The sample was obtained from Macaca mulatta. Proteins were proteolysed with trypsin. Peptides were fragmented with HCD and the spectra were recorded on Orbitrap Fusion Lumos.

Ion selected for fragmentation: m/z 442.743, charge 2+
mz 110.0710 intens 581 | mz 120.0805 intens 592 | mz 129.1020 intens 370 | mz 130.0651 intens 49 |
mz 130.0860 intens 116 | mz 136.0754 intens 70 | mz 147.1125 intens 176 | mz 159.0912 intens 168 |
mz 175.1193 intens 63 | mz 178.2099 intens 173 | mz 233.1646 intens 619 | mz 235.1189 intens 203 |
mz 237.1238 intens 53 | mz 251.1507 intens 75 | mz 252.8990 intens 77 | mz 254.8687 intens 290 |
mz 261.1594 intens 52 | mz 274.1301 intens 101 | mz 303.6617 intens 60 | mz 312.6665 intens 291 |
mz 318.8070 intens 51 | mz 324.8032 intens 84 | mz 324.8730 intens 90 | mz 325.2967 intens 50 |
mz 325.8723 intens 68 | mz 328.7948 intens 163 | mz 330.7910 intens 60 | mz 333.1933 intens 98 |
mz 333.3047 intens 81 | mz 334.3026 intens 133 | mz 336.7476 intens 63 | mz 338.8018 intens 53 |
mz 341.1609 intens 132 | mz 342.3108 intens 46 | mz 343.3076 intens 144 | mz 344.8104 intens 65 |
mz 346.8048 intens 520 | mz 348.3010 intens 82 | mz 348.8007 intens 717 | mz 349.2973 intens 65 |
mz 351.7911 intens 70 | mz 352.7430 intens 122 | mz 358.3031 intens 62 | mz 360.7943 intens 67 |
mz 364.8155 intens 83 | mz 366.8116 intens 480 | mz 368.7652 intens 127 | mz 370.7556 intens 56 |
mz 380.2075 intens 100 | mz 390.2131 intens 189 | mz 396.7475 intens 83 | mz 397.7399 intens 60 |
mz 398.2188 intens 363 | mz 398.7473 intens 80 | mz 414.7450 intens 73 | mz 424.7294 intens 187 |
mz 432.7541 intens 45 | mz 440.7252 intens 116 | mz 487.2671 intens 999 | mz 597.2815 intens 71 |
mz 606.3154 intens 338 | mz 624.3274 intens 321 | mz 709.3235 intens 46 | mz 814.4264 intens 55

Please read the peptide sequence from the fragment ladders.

A precursor at m/z 442.743 with charge 2+ means a neutral mass of 883.471 Da.

Stepping through the y ions from the C-terminus, beginning from water plus a proton (19.018):
y1 147.1125: +128.0947 = K
y2 333.1933: +186.0808 = W
y3 390.2131: +57.0198 = G
y4 487.2671: +97.0540 = P
y5 624.3274: +137.0603 = H
From the last y ion to the whole peptide (MH+): 260.15 = a gap (could be F + L/I, in either order)

b ions, from the N-terminus, starting at a proton (1.007):
b2 261.1594: +260.1521 = a gap (could be F + L/I, in either order)
b3 398.2188: +137.0594 = H

So far the sequence reads [260.1521]HPGWK, with masses in place of the unread parts.

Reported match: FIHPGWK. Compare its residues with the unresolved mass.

FI weighs 260.152, for the gap of 260.1521.
Peptide mass: 883.470 Da (calculated).

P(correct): 98%
Marked peaks: y(1) = 147.1125, y(2) = 333.1933, y(3) = 390.2131, y(4) = 487.2671, y(5) = 624.3274, y(5)^2+ = 312.6665, b(2) = 261.1594, b(3) = 398.2188, y(1)-18 = 129.1020, y(1)-17 = 130.0860, b(3)-18 = 380.2075, a(2) = 233.1646, internal-HP = 235.1189, internal-IH = 251.1507, internal-PGW = 341.1609, Imm-H = 110.0710, Imm-F = 120.0805, Imm-W = 159.0912